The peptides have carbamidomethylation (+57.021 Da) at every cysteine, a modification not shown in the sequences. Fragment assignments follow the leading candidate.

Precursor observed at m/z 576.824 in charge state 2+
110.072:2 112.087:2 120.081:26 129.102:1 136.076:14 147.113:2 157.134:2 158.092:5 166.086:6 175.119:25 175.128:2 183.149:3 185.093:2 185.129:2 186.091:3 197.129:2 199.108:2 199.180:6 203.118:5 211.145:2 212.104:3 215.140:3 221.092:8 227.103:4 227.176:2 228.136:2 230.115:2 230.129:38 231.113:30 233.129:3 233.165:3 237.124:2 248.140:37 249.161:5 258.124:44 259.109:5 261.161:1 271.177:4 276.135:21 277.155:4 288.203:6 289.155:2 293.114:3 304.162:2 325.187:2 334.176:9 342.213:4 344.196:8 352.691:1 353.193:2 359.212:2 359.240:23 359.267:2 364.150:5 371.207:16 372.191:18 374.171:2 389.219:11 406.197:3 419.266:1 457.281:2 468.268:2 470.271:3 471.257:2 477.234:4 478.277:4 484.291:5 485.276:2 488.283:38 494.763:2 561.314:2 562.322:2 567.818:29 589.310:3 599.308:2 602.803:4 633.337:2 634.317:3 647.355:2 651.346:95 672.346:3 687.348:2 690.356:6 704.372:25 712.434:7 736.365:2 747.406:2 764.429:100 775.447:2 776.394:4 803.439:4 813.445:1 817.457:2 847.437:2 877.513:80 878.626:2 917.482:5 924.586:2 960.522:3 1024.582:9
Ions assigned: 175.119 y1+ +R; 288.203 y2+ +L; 359.240 y3+ +A; 488.283 y4+ +E; 651.346 y5+ +Y; 764.429 y6+ +L; 877.513 y7+ +I; 1024.582 y8+ +F; 276.135 b2+ +QF; 389.219 b3+ +I; 158.092 y1-NH3+; 271.177 y2-NH3+; 342.213 y3-NH3+; 470.271 y4-H2O+; 471.257 y4-NH3+; 633.337 y5-H2O+; 634.317 y5-NH3+; 747.406 y6-NH3+; 258.124 b2-H2O+; 259.109 b2-NH3+; 371.207 b3-H2O+; 372.191 b3-NH3+; 484.291 b4-H2O+; 485.276 b4-NH3+; 647.355 b5-H2O+; 776.394 b6-H2O+; 847.437 b7-H2O+; 960.522 b8-H2O+; 248.140 a2+; 567.818 prec-H2O++; 157.134 internal AL-CO; 185.129 internal AL; 199.180 internal IL-CO; 227.176 internal IL; 233.165 internal FI-CO; 249.161 internal LY-CO; 261.161 internal FI; 277.155 internal LY; 293.114 internal YE; 364.150 internal YEA; 406.197 internal LYE; 477.234 internal LYEA; 112.087 imm R-NH3; 120.081 imm F; 136.076 imm Y
Ranked matches: {"QFILYEALR": "confident"}
Modifications: none; Matched intensity: 74%; Protein: Carbamoyl-phosphate synthase large subunit (carB, A0A857DFD0); Residues: 432-440; Protein's organism: Dehalobacter restrictus

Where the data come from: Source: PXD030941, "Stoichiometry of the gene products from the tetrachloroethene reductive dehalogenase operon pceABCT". Sample source (organism): Dehalobacter restrictus. Protease used: trypsin. MS/MS on Orbitrap Exploris 480, fragmentation by HCD.